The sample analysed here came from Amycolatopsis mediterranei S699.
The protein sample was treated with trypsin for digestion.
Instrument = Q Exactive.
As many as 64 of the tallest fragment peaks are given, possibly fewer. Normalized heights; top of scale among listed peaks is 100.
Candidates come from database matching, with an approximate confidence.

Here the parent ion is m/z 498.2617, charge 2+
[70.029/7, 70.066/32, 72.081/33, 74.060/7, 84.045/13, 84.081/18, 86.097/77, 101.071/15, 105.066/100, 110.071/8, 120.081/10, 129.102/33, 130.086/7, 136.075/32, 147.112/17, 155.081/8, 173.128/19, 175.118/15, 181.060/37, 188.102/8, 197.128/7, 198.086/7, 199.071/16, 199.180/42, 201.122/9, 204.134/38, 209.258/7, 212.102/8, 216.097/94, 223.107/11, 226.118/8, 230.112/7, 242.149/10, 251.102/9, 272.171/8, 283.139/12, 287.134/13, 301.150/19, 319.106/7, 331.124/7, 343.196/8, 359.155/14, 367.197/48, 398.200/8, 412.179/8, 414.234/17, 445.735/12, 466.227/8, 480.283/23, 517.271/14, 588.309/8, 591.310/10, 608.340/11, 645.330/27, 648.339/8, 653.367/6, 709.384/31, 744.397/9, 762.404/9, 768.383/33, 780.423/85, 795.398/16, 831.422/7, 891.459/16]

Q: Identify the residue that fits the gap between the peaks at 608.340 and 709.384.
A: Between the peaks lies a gap of 101.044, matching threonine (T), for which the residue mass is 101.048.

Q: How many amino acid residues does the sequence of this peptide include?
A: Residues: 9.

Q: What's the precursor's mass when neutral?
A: Neutral mass = 2 × (m/z − 1.00728) = 994.509 Da.

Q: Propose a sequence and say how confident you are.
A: SQATQLYGK - 99%

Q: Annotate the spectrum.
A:
74.060 imm. T
84.045 imm. Q-NH3
84.081 imm. K-NH3
86.097 imm. L/I
101.071 imm. Q
129.102 y1-H2O
130.086 y1-NH3
136.075 imm. Y
147.112 y1
188.102 a2
198.086 b2-H2O
199.071 b2-NH3
204.134 y2
212.102 internal-TQ-H2O
216.097 b2
230.112 internal-TQ
242.149 internal-QL
283.139 internal-QAT-H2O
287.134 b3
301.150 internal-QAT
343.196 internal-TQL
367.197 y3
414.234 internal-ATQL
445.735 y8-H2O^2
480.283 y4
591.310 y5-NH3
608.340 y5
709.384 y6
762.404 y7-H2O
780.423 y7
891.459 y8-NH3
Likely co-fragmented peptide: YSVGAGPSTR, charge 2, m/z 497.75; its peaks: y1 175.118, b2 251.102, y5 517.271, y6 588.309, y7 645.330, y8 744.397